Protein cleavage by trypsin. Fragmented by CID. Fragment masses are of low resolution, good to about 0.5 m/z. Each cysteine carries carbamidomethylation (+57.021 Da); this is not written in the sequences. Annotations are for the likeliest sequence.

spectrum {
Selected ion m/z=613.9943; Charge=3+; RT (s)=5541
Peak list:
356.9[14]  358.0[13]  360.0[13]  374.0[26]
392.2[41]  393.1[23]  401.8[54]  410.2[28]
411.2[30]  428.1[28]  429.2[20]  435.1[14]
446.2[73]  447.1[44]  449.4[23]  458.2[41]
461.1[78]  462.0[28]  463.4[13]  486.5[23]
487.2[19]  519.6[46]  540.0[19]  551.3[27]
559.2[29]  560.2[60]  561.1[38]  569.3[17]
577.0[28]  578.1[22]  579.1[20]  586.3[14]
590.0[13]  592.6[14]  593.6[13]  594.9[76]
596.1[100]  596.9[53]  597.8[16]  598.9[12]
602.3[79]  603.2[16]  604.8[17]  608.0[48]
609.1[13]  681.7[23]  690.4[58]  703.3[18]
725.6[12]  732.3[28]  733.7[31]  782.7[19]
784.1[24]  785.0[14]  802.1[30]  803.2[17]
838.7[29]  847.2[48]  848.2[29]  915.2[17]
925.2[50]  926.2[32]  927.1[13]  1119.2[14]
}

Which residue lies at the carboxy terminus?
K (lysine).

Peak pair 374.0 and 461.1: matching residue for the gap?
Gap of 87.1 observed, consistent with residue mass 87.0 for serine (S).

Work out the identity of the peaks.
[(360.0, "b3-17"), (374.0, "y3"), (458.2, "b8(2+)"), (461.1, "y4"), (462.0, "y4 isotope"), (463.4, "y8(2+)"), (486.5, "b9(2+)"), (519.6, "y9(2+)"), (560.2, "b10(2+)"), (569.3, "y10(2+)"), (590.0, "y5-18"), (690.4, "b12(2+)"), (703.3, "b6 or y6-18"), (732.3, "y13(2+)"), (733.7, "b13(2+)"), (782.7, "y14(2+)"), (784.1, "b7-18"), (785.0, "b7-18 isotope"), (802.1, "b7"), (803.2, "b7 isotope"), (847.2, "b15(2+)"), (915.2, "b8"), (925.2, "y8"), (926.2, "y8 isotope"), (1119.2, "b10")]

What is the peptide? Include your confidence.
QFTPTQVLGM(+15.99)LFSNLK (firm, 99%)

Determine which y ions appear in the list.
y3, y4, y8, y9, y10, y13 and y14.